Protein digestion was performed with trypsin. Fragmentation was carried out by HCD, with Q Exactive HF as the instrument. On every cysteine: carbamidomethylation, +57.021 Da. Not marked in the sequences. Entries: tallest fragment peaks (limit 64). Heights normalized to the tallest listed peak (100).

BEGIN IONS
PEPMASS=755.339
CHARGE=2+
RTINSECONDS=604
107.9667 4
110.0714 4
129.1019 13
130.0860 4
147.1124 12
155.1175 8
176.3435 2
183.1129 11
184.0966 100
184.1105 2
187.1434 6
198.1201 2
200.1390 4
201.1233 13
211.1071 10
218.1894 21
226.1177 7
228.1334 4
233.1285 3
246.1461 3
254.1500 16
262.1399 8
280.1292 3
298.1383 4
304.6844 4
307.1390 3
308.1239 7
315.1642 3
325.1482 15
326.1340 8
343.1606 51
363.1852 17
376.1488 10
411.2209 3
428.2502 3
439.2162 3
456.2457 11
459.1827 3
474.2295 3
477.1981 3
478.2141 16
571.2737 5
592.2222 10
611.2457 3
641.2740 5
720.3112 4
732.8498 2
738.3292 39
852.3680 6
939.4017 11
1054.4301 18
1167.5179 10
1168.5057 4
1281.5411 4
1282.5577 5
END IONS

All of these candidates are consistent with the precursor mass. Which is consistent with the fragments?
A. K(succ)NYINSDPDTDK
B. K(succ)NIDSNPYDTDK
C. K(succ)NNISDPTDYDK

Candidate B: K(succ)NIDSNPYDTDK. Count the b and y ions that match: 8 for A, 14 for B and 7 for C.

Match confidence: 0.99
Ions assigned:
129.1019 → y1-H2O+
130.0860 → y1-NH3+
147.1124 → y1+
200.1390 → NI-CO internal
201.1233 → a1+
228.1334 → NI internal
262.1399 → y2+
315.1642 → a2+
325.1482 → b2-H2O+
326.1340 → b2-NH3+
343.1606 → b2+
363.1852 → y3+
376.1488 → PYD internal
428.2502 → a3+
439.2162 → b3-NH3+
456.2457 → b3+
477.1981 → PYDT internal
478.2141 → y4+
571.2737 → b4+
592.2222 → PYDTD internal
641.2740 → y5+
720.3112 → y6-H2O+
738.3292 → y6+
852.3680 → y7+
939.4017 → y8+
1054.4301 → y9+
1167.5179 → y10+
1281.5411 → y11+